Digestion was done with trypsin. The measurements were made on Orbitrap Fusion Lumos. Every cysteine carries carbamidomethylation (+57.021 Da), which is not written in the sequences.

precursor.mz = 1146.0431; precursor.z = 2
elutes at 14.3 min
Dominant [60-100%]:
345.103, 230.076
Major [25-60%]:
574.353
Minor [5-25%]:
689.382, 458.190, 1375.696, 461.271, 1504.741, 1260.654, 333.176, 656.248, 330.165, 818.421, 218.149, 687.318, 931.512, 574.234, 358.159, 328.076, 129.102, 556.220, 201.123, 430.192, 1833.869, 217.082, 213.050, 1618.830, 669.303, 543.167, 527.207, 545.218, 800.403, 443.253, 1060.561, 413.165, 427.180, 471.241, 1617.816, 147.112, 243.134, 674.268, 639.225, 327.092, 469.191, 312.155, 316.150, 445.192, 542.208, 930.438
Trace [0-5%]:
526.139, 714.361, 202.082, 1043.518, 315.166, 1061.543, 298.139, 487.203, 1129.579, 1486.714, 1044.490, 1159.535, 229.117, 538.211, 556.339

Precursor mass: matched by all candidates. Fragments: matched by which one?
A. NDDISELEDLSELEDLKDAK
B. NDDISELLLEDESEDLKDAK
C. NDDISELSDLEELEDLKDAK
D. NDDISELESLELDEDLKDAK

(A)

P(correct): 0.99
Fragment matches: 147.112 = y1, 218.149 = y2, 333.176 = y3, 461.271 = y4, 574.353 = y5, 689.382 = y6, 818.421 = y7, 931.512 = y8, 1060.561 = y9, 1260.654 = y11, 1375.696 = y12, 1504.741 = y13, 1617.816 = y14, 1833.869 = y16, 230.076 = b2, 345.103 = b3, 458.190 = b4, 545.218 = b5, 674.268 = b6, 129.102 = y1-18, 201.123 = y2-17, 315.166 = y3-18, 316.150 = y3-17, 443.253 = y4-18, 556.339 = y5-18, 800.403 = y7-18, 1043.518 = y9-17, 1129.579 = y10-18, 1486.714 = y13-18, 213.050 = b2-17, 327.092 = b3-18, 328.076 = b3-17, 527.207 = b5-18, 656.248 = b6-18, 202.082 = a2, 430.192 = a4, 217.082 = internal SE, 229.117 = internal DI, 243.134 = internal EL, 312.155 = internal ISE-18, 330.165 = internal ISE, 358.159 = internal LED, 445.192 = internal DISE, 471.241 = internal LEDL, 487.203 = internal ELED, 1618.830 = y14 M+1